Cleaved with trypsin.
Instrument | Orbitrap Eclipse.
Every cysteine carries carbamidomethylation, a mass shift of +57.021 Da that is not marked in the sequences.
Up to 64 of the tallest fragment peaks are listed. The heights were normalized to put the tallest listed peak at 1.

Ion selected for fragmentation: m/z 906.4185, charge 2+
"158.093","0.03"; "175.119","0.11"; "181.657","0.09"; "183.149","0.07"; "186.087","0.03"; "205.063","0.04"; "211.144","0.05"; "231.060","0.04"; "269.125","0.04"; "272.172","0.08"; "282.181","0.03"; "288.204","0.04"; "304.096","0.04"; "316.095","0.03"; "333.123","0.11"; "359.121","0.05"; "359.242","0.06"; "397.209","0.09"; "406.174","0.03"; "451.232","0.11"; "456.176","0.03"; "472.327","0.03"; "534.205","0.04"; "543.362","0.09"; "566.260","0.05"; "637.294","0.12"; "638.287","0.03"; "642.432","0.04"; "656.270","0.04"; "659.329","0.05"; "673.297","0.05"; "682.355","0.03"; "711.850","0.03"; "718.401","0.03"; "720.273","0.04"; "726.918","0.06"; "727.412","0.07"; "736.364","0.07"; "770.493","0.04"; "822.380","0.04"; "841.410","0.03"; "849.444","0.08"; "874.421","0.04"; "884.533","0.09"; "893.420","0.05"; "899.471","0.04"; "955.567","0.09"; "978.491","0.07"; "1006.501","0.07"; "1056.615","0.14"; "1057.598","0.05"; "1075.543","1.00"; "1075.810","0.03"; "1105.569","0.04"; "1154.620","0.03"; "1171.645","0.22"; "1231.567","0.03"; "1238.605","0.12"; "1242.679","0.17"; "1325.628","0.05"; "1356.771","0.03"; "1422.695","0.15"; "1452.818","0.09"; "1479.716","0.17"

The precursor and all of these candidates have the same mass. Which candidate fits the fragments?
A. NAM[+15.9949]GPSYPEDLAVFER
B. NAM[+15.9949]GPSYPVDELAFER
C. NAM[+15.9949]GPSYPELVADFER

C (NAM[+15.9949]GPSYPELVADFER). b and y ion matches: 12 for A, 11 for B and 15 for C.

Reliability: near certain, 99%
Ion assignments: 1075.543 = y9; 1479.716 = y13; 1422.695 = y12; 637.294 = y5; 1238.605 = y10; 451.232 = y3; 175.119 = y1; 333.123 = b3; 849.444 = y7; 736.364 = y6; 978.491 = y8; 1325.628 = y11; 566.260 = y4; 673.297 = b7-64; 874.421 = parent-64^2; 269.125 = b3-64; 720.273 = b7-17; 205.063 = M[+15.9949]G internal; 711.850 = y12^2; 316.095 = b3-17; 158.093 = a2; 186.087 = b2
Probable second peptide in the scan: DDQPLADTANQVALAIR [z=2] - 231.060 = b2; 288.204 = y2; 359.121 = b3; 359.242 = y3; 456.176 = b4; 472.327 = y4; 543.362 = y5; 642.432 = y6; 770.493 = y7; 884.533 = y8; 955.567 = y9; 1056.615 = y10; 1171.645 = y11; 1242.679 = y12; 1452.818 = y14